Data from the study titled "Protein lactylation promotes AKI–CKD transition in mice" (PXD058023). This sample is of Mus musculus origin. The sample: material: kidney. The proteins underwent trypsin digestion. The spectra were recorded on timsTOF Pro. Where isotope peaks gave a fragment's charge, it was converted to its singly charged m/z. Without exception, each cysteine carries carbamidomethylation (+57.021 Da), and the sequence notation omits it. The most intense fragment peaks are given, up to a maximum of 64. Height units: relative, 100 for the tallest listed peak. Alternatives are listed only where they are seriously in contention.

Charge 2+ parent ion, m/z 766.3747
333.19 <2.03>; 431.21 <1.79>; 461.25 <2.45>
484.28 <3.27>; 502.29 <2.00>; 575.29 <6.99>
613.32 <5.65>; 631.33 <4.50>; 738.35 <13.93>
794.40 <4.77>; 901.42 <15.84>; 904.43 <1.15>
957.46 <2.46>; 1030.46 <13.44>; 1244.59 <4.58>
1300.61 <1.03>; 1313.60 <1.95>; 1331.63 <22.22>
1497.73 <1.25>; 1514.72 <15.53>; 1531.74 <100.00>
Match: SISK(+86.04)EYYNQTGR
Confidence: highly likely
Modifications: hydroxyisobutyrylation on K4
Error: +2.2 ppm
Matched intensity: 92%
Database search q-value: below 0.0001
Protein: Actin-related protein 10 (Actr10, Q9QZB7)
Residues: 372-383
Measured neutral mass: 1530.735 Da
Annotation: 1531.74 [parent]; 1331.63 [y10]; 901.42 [y7]; 738.35 [y6]; 1030.46 [y8]; 575.29 [y5]; 613.32 [b5-H2O]; 794.40 [b6]; 1244.59 [y9]; 631.33 [b5]; 484.28 [b4-H2O]; 957.46 [b7]; 461.25 [y4]; 333.19 [y3]; 502.29 [b4]; 1313.60 [y10-H2O]; 431.21 [int SK(+86.04)E]; 1300.61 [b10]